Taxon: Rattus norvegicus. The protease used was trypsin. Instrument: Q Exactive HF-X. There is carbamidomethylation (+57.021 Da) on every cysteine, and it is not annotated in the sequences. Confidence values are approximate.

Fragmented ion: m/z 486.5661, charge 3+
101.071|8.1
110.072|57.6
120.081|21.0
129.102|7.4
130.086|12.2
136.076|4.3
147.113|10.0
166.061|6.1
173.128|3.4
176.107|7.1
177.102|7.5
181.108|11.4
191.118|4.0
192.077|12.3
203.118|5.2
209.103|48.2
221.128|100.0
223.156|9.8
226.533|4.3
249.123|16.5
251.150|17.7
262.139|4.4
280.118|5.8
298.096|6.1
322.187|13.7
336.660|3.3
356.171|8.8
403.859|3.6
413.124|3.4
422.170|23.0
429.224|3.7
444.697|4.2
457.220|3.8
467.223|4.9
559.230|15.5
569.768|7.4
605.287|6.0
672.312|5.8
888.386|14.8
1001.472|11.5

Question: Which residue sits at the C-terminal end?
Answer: Lysine, symbol K.

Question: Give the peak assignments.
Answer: 110.072 immonium H | 120.081 immonium F | 129.102 y1-H2O | 130.086 y1-NH3 | 147.113 y1 | 181.108 internal AH-CO | 209.103 internal AH | 221.128 a2 | 223.156 internal HL-CO | 249.123 b2 | 251.150 internal HL | 262.139 y2 | 280.118 y4^2+ | 298.096 internal HC | 322.187 internal AHL | 336.660 y5^2+ | 356.171 internal FAH | 403.859 y10^3+ | 413.124 internal HCD | 422.170 y3 | 429.224 a4 | 444.697 y7^2+ | 457.220 b4 | 467.223 internal HLSE | 559.230 y4 | 569.768 y9^2+ | 605.287 y10^2+ | 672.312 y5 | 888.386 y7 | 1001.472 y8

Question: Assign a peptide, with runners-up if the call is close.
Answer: TFAHLSELHCDK (99%)